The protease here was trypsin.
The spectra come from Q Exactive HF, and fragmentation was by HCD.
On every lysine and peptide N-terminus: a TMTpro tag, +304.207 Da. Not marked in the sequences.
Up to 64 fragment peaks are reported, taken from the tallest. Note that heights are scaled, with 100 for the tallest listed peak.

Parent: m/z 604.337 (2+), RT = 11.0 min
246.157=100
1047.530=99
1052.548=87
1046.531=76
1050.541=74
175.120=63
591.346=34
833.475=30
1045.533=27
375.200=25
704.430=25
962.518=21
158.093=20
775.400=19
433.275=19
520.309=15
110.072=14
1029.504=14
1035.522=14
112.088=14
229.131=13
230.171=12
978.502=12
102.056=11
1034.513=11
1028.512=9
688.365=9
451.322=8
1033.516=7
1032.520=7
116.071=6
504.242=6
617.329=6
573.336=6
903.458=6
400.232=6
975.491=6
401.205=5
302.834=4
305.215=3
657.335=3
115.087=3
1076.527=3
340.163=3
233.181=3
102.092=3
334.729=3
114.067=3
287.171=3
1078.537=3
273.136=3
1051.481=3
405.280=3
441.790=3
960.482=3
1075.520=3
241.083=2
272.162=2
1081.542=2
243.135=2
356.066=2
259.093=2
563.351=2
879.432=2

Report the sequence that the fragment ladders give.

The neutral mass calculated from the precursor m/z 604.337 and charge 2+ is 1206.659 Da.

y series, read from the C-terminus, starting from water plus a proton (19.018):
y1 175.120: +156.102 = R
y2 246.157: +71.037 = A
y3 375.200: +129.043 = E
y4 504.242: +129.042 = E
y5 617.329: +113.087 = L/I
y6 688.365: +71.036 = A
y7 775.400: +87.035 = S
The gap from the last y ion to the whole peptide (MH+) is 432.27, which corresponds to Q with the terminal +304.21

Start at 1.007 (a proton) and follow the b series from the N-terminus:
b1 433.275: +432.268 = Q with the terminal +304.21
b2 520.309: +87.034 = S
b3 591.346: +71.037 = A
b4 704.430: +113.084 = L/I
b5 833.475: +129.045 = E
b6 962.518: +129.043 = E
From the last b ion up to MH+ less water: 227.14 = a gap consistent with A + R, or L/I + N, or Q + V

Sequence matched: QSALEEAR (theoretical mass 1206.653 Da). Caveat: nothing in these steps tells L from I.

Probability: 99%
Interpreted peaks: 175.120 (y1 +R), 246.157 (y2 +A), 375.200 (y3 +E), 504.242 (y4 +E), 617.329 (y5 +L), 688.365 (y6 +A), 775.400 (y7 +S), 433.275 (b1 +Q), 520.309 (b2 +S), 591.346 (b3 +A), 704.430 (b4 +L), 833.475 (b5 +E), 962.518 (b6 +E), 158.093 (y1-17), 229.131 (y2-17), 573.336 (b3-18), 405.280 (a1), 563.351 (a3), 241.083 (EE-18 internal), 243.135 (LE internal), 259.093 (EE internal), 272.162 (SAL internal), 401.205 (SALE internal), 102.056 (Imm-E), 112.088 (Imm-R-17), 305.215 (whole tag)